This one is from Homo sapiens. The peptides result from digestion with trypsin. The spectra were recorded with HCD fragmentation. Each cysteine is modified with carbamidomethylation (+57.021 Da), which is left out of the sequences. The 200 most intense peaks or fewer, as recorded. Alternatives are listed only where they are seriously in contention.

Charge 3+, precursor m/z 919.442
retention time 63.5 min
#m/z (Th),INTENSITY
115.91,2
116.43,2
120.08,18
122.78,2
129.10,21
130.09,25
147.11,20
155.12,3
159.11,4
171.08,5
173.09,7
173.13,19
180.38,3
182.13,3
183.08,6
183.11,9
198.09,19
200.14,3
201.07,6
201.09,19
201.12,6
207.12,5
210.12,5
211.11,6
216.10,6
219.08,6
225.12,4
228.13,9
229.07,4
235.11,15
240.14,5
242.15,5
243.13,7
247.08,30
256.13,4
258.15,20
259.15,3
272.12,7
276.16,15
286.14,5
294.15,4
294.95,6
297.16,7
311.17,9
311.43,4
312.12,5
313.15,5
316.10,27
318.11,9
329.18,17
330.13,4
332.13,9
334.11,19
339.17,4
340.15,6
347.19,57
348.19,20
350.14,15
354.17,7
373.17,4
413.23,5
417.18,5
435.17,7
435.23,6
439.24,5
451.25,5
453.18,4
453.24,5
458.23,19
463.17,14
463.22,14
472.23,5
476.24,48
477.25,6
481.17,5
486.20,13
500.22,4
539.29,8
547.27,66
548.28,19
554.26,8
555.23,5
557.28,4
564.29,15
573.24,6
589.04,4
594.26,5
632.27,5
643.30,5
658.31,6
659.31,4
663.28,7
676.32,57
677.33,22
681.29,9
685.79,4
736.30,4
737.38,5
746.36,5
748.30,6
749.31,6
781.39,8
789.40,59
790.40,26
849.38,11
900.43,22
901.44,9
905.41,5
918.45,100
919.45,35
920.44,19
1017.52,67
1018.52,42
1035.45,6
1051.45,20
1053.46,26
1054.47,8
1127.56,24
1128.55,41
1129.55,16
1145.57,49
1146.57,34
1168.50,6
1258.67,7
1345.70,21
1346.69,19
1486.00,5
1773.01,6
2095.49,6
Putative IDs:
- MDSFLSSVADMVQSIQVELEAEAEK	0.99
Elemental formula: C117H190N28O44S2
Explained intensity: 74%
From protein: DCC-interacting protein 13-beta (APPL2, Q8NEU8)
Residues: 222-246
Organism: Homo sapiens
Observed mass: 2755.304 Da
Order not fixed by the main ion series: M1-D2, S7-D10, M11-V12, V17-E18
Labelled peaks:
F immonium	120.08
y1-H2O	129.10
y1-NH3	130.09
y1	147.11
int. EA-CO	173.09
int. LS-CO	173.13
int. EA-H2O	183.08
int. LS-H2O	183.11
int. QS-H2O	198.09
int. VQ-CO	200.14
int. EA	201.09
int. LS	201.12
int. SF-CO	207.12
int. QS	216.10
a2	219.08
int. EL-H2O	225.12
int. VQ	228.13
b2-H2O	229.07
int. SF	235.11
int. IQ	242.15
int. EL	243.13
b2	247.08
y2-H2O	258.15
y2-H2O M+1	259.15
int. AEA	272.12
y2	276.16
int. VAD	286.14
int. EAE-H2O	312.12
b3-H2O	316.10
int. ADM	318.11
y3-H2O	329.18
int. EAE	330.13
int. DSF-H2O	332.13
b3	334.11
y3	347.19
int. SFL	348.19
int. DSF	350.14
int. SVAD	373.17
int. SFLS	435.23
a4	453.18
y4-H2O	458.23
b4-H2O	463.17
int. DSFL	463.22
y4	476.24
b4	481.17
y5	547.27
y5 M+1	548.28
y10-H2O²⁺	564.29
b5	594.26
y6-H2O	658.31
b6-H2O	663.28
y6	676.32
y6 M+1	677.33
b6	681.29
y13²⁺	737.38
y7	789.40
y7 M+1	790.40
b8-H2O	849.38
y8-H2O	900.43
y8-H2O M+1	901.44
y9	1017.52
y9 M+1	1018.52
b10-H2O	1035.45
b10	1053.46
y10-H2O	1127.56
y10-NH3	1128.55
y10-NH3 M+1	1129.55
y10	1145.57
y10 M+1	1146.57
y11	1258.67
y12	1345.70
y12 M+1	1346.69